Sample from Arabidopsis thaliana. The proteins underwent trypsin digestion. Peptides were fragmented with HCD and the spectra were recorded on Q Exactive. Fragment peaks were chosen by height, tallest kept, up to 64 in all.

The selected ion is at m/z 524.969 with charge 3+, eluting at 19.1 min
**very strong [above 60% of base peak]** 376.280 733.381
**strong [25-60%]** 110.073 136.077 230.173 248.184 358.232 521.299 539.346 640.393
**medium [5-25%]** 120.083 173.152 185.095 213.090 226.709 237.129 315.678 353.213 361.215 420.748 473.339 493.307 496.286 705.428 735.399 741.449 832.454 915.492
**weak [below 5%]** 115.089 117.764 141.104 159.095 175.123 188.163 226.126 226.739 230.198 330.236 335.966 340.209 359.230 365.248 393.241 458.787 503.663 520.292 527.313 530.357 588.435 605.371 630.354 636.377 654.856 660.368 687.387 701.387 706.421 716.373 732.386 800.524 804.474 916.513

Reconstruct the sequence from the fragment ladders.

The neutral mass calculated from the precursor m/z 524.969 and charge 3+ is 1571.885 Da.

The y series goes from the C-terminus, and its starting value is water plus a proton (19.018):
y1 376.280: +357.262 = K(+229.16)
y2 539.346: +163.066 = Y
y3 640.393: +101.047 = T
y4 741.449: +101.056 = T
Step from the last y ion to MH+: 831.44 = an unread stretch

b series, N-terminal end first, starting from the mass of a proton (1.007):
b1 358.232: +357.225 = Q with the terminal +229.16
b2 521.299: +163.067 = Y
b4 733.381: +212.082 = a gap that could be D + P
b5 832.454: +99.073 = V

These steps get as far as (tmt)-QY<gap 212.082>VTTYK(tmt), leaving the gaps open.

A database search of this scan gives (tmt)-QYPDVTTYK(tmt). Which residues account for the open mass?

Gap 212.082 -> PD (212.080)
Whole peptide: calculated 1571.860 Da, measured 1571.885.

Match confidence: 99%
Labelled peaks:
  376.280 y(1)
  539.346 y(2)
  640.393 y(3)
  741.449 y(4)
  358.232 b(1)
  521.299 b(2)
  733.381 b(4)
  832.454 b(5)
  915.492 b(6)-H2O
  330.236 a(1)
  493.307 a(2)
  185.095 int PD-CO
  213.090 int PD
  136.077 imm(Y)
  230.173 intact tag
  359.230 b(1)+i